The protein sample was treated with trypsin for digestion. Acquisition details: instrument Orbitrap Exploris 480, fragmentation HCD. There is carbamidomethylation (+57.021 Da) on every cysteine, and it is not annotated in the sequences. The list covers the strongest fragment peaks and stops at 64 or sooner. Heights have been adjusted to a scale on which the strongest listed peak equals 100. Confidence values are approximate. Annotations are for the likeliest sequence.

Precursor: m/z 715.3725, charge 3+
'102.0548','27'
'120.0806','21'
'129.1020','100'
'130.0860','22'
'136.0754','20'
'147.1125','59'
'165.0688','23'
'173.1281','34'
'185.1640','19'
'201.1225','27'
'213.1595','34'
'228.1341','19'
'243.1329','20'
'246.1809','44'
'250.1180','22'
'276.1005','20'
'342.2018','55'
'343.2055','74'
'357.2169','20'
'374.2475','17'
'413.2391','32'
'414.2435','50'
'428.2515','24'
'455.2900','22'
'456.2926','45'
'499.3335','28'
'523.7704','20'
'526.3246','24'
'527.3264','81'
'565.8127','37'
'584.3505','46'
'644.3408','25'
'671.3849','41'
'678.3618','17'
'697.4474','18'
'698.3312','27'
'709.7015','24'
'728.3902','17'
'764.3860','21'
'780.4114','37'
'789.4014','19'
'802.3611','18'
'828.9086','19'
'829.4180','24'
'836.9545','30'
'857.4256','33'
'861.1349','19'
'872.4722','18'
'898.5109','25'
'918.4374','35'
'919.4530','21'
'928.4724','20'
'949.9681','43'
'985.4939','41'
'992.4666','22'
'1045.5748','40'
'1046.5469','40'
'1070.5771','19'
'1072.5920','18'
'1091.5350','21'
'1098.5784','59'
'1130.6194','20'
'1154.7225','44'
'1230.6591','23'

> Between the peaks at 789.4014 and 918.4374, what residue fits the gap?
For a gap of 129.0360, the match is glutamate (E), with residue mass 129.0426.

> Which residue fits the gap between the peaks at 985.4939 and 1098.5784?
Taking the difference yields 113.0845, in agreement with leucine or isoleucine (L/I), residue mass 113.0841.

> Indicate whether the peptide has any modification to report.
No modifications to list.

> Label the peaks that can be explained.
{"129.1020": "y1-18", "1098.5784": "b10", "147.1125": "y1", "342.2018": "IEV internal", "246.1809": "y2", "949.9681": "b17^2", "985.4939": "b9", "918.4374": "y8", "102.0548": "Imm-E", "644.3408": "y12^2", "428.2515": "GIKE internal", "709.7015": "precursor-17^3", "130.0860": "y1-17", "764.3860": "b14^2", "357.2169": "y3-18", "928.4724": "b8", "523.7704": "y9^2", "828.9086": "b15^2", "789.4014": "y7", "1070.5771": "a10", "728.3902": "b6", "678.3618": "b12^2"}

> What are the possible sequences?
RLETVEEAGIKEGDEIEVK
Confidence: 99%

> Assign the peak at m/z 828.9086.
You are looking at b15^2 at m/z 828.9086, which corresponds to the first 15 residues (RLETVEEAGIKEGDE), charge 2+.

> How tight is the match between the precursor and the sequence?
The calculated value is m/z 715.3742, and the resulting error is -2.4 ppm.

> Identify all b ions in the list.
b6, b8, b9, b10, b12, b14, b15 and b17.